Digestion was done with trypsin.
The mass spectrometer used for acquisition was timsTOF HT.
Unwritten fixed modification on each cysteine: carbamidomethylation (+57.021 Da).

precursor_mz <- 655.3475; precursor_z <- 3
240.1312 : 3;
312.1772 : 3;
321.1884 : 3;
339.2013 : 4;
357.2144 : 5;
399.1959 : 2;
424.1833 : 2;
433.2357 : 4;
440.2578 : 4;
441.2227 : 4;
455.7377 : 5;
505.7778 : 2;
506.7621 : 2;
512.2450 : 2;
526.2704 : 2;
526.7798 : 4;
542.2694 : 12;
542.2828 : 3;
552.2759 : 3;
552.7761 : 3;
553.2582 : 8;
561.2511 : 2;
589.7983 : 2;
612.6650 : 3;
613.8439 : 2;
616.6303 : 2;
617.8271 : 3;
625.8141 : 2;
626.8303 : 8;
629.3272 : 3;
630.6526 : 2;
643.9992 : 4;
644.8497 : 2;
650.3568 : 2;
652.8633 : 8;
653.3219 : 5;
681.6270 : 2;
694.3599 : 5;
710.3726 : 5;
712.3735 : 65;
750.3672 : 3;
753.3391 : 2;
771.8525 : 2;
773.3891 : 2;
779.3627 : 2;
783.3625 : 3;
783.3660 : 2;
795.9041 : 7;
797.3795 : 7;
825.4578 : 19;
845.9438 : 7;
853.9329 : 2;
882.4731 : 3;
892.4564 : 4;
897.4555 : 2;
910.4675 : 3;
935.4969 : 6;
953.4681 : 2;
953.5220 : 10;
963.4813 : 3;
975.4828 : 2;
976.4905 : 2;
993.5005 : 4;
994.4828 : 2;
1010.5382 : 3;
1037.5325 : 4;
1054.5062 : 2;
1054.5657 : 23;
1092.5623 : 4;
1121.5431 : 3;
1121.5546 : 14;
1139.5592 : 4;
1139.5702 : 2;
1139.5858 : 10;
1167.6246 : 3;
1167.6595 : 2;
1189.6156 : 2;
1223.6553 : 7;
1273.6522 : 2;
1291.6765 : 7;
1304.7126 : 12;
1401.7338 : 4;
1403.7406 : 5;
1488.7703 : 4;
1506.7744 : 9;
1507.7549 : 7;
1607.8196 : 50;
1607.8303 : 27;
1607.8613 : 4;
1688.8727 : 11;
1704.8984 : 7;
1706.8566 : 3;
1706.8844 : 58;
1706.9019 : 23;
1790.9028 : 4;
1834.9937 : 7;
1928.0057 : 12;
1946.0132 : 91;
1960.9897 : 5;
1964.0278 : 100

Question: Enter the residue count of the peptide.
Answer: Residue count: 17.

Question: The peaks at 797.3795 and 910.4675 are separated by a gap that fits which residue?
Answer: The step is 113.0880; leucine or isoleucine (L/I) has residue mass 113.0841 and matches it.

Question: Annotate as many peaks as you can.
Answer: 312.1772 (y2); 441.2227 (y3); 542.2694 (y4); 712.3735 (y6); 825.4578 (y7); 953.5220 (y8); 1054.5657 (y9); 1167.6595 (y10); 1304.7126 (y11); 652.8633 (y11++); 710.3726 (y12++); 1506.7744 (y13); 1607.8196 (y14); 1706.8844 (y15); 853.9329 (y15++); 1834.9937 (y16); 357.2144 (b3); 797.3795 (b7); 399.1959 (b7++); 910.4675 (b8); 455.7377 (b8++); 1139.5702 (b10); 626.8303 (b11++); 694.3599 (y6-H2O); 935.4969 (y8-H2O); 1037.5325 (y9-NH3); 1401.7338 (y12-H2O); 1488.7703 (y13-H2O); 795.9041 (y14-NH3++); 1688.8727 (y15-H2O); 240.1312 (b2-H2O); 339.2013 (b3-H2O); 440.2578 (b4-H2O); 779.3627 (b7-H2O); 892.4564 (b8-H2O); 993.5005 (b9-H2O); 994.4828 (b9-NH3); 1121.5546 (b10-H2O); 617.8271 (b11-H2O++); 1291.6765 (b12-H2O); 882.4731 (a8); 1964.0278 (parent)

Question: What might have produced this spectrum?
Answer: EKVTSDHLTQLGLTEHR
Confidence in the match: 99%

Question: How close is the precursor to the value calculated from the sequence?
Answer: Calc. m/z 655.3447, error +4.3 ppm.